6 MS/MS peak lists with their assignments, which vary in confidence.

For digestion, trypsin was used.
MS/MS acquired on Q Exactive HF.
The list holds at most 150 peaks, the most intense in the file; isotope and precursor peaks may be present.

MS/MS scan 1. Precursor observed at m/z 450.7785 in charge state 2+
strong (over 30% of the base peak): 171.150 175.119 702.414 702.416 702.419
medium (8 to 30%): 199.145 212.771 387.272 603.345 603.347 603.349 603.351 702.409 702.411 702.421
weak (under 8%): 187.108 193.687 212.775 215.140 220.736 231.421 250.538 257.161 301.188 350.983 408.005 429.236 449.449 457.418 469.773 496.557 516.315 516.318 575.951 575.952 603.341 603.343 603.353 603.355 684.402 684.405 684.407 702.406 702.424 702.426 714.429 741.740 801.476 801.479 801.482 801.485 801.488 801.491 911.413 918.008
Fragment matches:
ion	m/z
a2	171.15
y1	175.12
int(VS)	187.11
b2	199.15
y2-NH3	257.16
y3	387.27
int(VSQ[Deamidated]L)	429.24
y4	516.32
y5	603.35
y6-H2O	684.41
y6	702.41
y7	801.48
Peptide call: VVVSQ[Deamidated]LVR (almost certain)
Formula: C40H73N11O12; Monoisotopic mass: 899.5440 Da; Observed mass: 899.542 Da

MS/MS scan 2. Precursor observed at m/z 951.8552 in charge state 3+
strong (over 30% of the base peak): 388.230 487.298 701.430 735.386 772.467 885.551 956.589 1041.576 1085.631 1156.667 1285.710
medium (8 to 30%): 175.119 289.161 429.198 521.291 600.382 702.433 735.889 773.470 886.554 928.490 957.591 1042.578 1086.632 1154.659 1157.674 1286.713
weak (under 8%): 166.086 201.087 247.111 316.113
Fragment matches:
ion	m/z
y1	175.12
int(AE)	201.09
b2	247.11
y2	289.16
int(AED)	316.11
y3	388.23
int(IAED)	429.20
y4	487.30
b10++	521.29
y5	600.38
y6	701.43
y6 isotope	702.43
b14++	735.39
b14++ isotope	735.89
y7	772.47
y7 isotope	773.47
y8	885.55
y8 isotope	886.55
b9	928.49
y9	956.59
y9 isotope	957.59
b10	1041.58
b10 isotope	1042.58
y10	1085.63
y10 isotope	1086.63
b11	1154.66
y11	1156.67
y11 isotope	1157.67
y12	1285.71
y12 isotope	1286.71
Peptide call: VM[Oxidation]QAGKP[Oxidation]LAIIAEDVEAEALATLVVNR (more likely than not)
Observed mass: 2852.544 Da

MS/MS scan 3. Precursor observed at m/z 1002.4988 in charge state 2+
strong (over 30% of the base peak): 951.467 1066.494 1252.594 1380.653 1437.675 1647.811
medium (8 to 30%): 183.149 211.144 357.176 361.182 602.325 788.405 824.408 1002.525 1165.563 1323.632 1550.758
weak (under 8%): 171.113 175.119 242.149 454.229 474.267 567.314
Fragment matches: none
Peptide call: no peptide assigned
Observed mass: 2002.983 Da

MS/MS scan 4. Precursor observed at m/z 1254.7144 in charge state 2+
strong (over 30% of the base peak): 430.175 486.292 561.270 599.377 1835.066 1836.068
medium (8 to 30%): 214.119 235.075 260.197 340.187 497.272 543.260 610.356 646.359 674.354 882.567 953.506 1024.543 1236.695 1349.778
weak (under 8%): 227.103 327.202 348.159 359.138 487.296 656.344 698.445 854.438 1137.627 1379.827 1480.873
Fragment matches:
ion	m/z
b3	214.12
int(PE)	227.10
y2	260.20
b4	327.20
int(LPE)	340.19
y4	486.29
y4 isotope	487.30
y5	599.38
y6	698.45
y8	882.57
y14	1379.83
y15	1480.87
Peptide call: AAALN[Deamidated]M[Oxidation]IPTKTGAAQAVALVLPELK (about even) / AAALNM[Oxidation]IPTKTGAAQAVALVLPELK picked at isotope +1 (about even) / AAALNMIP[Oxidation]TKTGAAQAVALVLPELK picked at isotope +1 (less likely)
Observed mass: 2507.414 Da

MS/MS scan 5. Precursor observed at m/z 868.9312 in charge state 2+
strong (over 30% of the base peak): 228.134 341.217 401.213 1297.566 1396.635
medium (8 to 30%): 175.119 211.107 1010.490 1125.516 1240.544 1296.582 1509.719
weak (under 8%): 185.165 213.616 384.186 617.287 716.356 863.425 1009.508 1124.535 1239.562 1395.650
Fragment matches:
ion	m/z
y1	175.12
b2-NH3	211.11
b2	228.13
b3	341.22
y3-NH3	384.19
y3	401.21
y5	617.29
y6	716.36
y7	863.43
y8	1010.49
y9	1125.52
y10	1240.54
y11	1297.57
y12	1396.64
y13	1509.72
Peptide call: VQLVGDDFFVTN[Deamidated]PER (almost certain)
Formula: C78H117N19O26; Monoisotopic mass: 1735.8417 Da; Observed mass: 1735.848 Da

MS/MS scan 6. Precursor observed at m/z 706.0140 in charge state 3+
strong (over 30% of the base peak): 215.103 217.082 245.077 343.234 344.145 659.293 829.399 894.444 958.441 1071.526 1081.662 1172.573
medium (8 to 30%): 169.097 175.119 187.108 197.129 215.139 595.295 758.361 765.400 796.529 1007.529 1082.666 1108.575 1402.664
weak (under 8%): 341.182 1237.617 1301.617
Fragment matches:
ion	m/z
y1	175.12
a2	187.11
int(LT-H2O)	197.13
b2	215.10
int(LT)	215.14
int(N[Deamidated]Q[Deamidated]-CO)	217.08
int(N[Deamidated]Q[Deamidated])	245.08
b3	344.15
y5-CH4SO	595.30
y5	659.29
y6	758.36
y7-CH4SO	765.40
y7	829.40
y8-CH4SO	894.44
y8	958.44
y9-CH4SO	1007.53
y9	1071.53
y10-CH4SO	1108.58
y10	1172.57
y11-CH4SO	1237.62
y11	1301.62
y12	1402.66
Peptide call: VN[Deamidated]Q[Deamidated]IGSLTETLEAVEM[Oxidation]AHR (highly likely) / VN[Deamidated]Q[Deamidated]IGSLTETLEAVEMAH[Oxidation]R (less likely)
Formula: C88H146N24O34S; Monoisotopic mass: 2115.0154 Da; Observed mass: 2115.020 Da